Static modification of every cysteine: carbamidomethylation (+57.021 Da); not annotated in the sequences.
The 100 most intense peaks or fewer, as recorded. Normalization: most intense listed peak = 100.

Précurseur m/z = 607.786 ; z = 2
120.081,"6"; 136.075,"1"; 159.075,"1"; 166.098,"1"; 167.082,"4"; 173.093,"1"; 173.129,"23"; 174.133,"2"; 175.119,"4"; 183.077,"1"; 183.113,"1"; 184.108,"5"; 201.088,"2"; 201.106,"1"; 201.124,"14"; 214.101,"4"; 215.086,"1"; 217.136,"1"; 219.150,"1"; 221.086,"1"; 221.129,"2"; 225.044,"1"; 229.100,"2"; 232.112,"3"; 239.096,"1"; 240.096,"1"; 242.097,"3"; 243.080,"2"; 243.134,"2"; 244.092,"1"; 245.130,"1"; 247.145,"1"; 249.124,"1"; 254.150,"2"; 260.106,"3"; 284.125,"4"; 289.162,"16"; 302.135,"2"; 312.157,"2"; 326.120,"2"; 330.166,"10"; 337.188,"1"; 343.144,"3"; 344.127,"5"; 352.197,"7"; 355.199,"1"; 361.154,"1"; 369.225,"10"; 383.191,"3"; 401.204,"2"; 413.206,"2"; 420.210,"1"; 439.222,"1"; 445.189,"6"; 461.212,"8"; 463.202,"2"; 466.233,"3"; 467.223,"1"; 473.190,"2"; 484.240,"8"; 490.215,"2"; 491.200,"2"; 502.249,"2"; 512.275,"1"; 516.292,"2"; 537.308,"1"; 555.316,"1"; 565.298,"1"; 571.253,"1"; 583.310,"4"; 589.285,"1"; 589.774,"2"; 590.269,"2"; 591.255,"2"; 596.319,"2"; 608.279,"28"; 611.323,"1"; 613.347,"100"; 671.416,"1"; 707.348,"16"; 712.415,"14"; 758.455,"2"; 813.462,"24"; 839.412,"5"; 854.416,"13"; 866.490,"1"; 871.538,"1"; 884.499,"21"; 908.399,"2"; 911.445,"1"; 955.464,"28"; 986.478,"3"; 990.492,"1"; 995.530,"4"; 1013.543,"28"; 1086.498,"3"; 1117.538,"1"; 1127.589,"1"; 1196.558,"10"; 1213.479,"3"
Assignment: QMTFVFGDNR
Certainty: 0.99
Runners-up: nothing close
Modifications: none
Elemental formula: C53H79N15O16S
Bonds covered: 7 of 9
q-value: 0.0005
Species: Trichoplusia ni
Precursor neutral mass: 1213.557 Da
Order not shown by the fragments: V5-F6, G7-D8
Annotation:
ion	m/z
y8	955.464
y6	707.348
y2	289.162
y7	854.416
y4	461.212
immonium F	120.081
b3-NH3	344.127
y1	175.119
b2-H2O	242.097
a2	232.112
b3-H2O	343.144
y9	1086.498
b2	260.106
b5-NH3	590.269
b4-NH3	491.200
b8-H2O	908.399
y5-NH3	591.255
b4-H2O	490.215
b2-NH3	243.080
b5-H2O	589.285
b3	361.154

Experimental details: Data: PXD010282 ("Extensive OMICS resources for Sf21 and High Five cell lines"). Species listed for the study: Spodoptera frugiperda and Trichoplusia ni. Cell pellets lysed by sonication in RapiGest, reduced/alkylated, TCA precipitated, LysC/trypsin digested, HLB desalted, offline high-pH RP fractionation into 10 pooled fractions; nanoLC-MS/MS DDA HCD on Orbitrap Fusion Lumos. The sample: strain: High Five; material: cells; extract: tryptic peptides, high pH reversed-phase prefractionated; method: MaxQuant Andromeda peak list, HCD FTMS. The digest was prepared with trypsin. Processing: isotope clusters collapsed and converted to charge 1; other peaks left as measured.